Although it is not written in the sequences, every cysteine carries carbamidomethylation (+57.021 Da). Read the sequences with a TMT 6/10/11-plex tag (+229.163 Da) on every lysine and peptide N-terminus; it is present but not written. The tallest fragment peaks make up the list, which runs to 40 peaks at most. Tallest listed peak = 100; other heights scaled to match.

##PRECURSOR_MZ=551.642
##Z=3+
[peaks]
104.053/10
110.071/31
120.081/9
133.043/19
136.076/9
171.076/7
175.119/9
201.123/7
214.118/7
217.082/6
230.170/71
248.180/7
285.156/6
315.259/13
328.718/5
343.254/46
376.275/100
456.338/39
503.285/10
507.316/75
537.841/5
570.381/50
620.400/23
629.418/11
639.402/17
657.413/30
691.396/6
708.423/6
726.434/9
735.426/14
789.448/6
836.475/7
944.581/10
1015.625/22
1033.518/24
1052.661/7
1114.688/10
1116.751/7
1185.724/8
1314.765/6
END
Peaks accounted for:
mz,ion
104.053,imm M
133.043,imm C(cam)
217.082,internal TD
230.170,intact tag
315.259,a1+
343.254,b1+
376.275,y1+
456.338,b2+
507.316,y2+
570.381,b3+
620.400,y3+
629.418,a4+
639.402,b4-H2O+
657.413,b4+
735.426,y4+
836.475,y5+
1033.518,b7+
Candidate peptides:
#1 ILNSCTDLMK (99%)
Modified residues: only the fixed ones | Matched intensity: 73% | Protein match: Huntingtin-interacting protein 1-related protein (HIP1R, O75146) | Protein's organism: Homo sapiens | Neutral mass: 1651.904 Da | Residues whose order the peaks leave open: none

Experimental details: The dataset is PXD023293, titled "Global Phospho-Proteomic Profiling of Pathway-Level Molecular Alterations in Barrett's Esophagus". organism=Homo sapiens. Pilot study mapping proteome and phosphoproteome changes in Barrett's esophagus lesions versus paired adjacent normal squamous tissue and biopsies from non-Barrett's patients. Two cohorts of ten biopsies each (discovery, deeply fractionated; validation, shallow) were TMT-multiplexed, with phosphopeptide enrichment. Sample details: material: esophageal biopsy; multiplexed: Barrett's esophagus, paired adjacent normal and non-Barrett's control biopsies. The enzyme used for digestion was trypsin. Run on Q Exactive HF-X. Processing: isotope clusters collapsed and converted to charge 1; other peaks left as measured.